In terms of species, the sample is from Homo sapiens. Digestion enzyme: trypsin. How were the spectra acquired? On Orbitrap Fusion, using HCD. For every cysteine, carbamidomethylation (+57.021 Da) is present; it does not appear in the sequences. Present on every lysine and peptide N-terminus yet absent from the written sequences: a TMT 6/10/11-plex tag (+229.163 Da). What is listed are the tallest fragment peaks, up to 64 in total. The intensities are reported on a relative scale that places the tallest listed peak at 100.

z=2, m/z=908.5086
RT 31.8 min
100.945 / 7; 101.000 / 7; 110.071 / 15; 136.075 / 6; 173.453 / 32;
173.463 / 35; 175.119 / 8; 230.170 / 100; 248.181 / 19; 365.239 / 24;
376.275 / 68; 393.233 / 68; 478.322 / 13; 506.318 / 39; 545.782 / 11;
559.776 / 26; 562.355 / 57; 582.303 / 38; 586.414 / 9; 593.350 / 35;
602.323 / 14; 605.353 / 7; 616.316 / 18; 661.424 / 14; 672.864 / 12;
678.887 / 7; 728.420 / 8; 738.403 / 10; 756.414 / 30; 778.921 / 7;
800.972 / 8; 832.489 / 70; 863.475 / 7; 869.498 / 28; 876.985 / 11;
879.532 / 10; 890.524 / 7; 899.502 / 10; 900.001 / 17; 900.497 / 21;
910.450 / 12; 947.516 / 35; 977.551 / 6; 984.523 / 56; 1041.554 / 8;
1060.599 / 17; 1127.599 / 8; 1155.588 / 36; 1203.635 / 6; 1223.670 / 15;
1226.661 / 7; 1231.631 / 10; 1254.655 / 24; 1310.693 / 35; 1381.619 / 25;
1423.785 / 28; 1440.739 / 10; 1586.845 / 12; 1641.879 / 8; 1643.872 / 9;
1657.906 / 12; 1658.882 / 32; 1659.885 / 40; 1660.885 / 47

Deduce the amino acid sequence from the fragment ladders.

Charge 2+ and m/z 908.5086 put the neutral mass of the precursor at 1815.003 Da.

Series: y; read from: C-terminus; start: water plus a proton (19.018):
y1 376.275: +357.257 = K(+229.16)
y2 562.355: +186.080 = W
y3 661.424: +99.069 = V
y5 832.489: +171.065 = a gap that fits G + N (order open)
y6 947.516: +115.027 = D
y7 1060.599: +113.083 = L/I
y8 1223.670: +163.071 = Y
y9 1310.693: +87.023 = S
y10 1423.785: +113.092 = L/I
Taking the last y ion from MH+ leaves 392.22 = Y with the terminal +229.16

The b ladder begins at 1.007 (a proton) and is read from the N-terminus:
b1 393.233: +392.226 = Y with the terminal +229.16
b2 506.318: +113.085 = L/I
b3 593.350: +87.032 = S
b4 756.414: +163.064 = Y
b5 869.498: +113.084 = L/I
b6 984.523: +115.025 = D
b7 1041.554: +57.031 = G
b8 1155.588: +114.034 = N
b9 1254.655: +99.067 = V
b10 1440.739: +186.084 = W
MH+ minus water minus the last b ion: 357.26 = K(+229.16)

Peptide match YISYIDGNVWK; calc. mass 1814.997 Da. The masses do not tell L from I, so that choice is not read from the ladders.

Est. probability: 95%
Runners-up: YISYLDGNVWK (prob. 5%)
Interpreted peaks, assuming the first: 230.17 is tag ion, 832.49 is y5, 393.23 is b1, 376.28 is y1, 562.36 is y2, 984.52 is b6, 506.32 is b2, 1155.59 is b8, 1310.69 is y9, 947.52 is y6, 593.35 is b3, 756.41 is b4, 1423.79 is y10, 869.50 is b5, 365.24 is a1, 1254.66 is b9, 900.50 is precursor-NH3^2+ iso1, 900.00 is precursor-NH3^2+, 1060.60 is y7, 1223.67 is y8, 661.42 is y3, 478.32 is a2, 899.50 is precursor-H2O^2+, 1440.74 is b10, 738.40 is b4-H2O, 728.42 is a4, 1041.55 is b7, 1127.60 is a8, 1226.66 is a9, 136.08 is Y immonium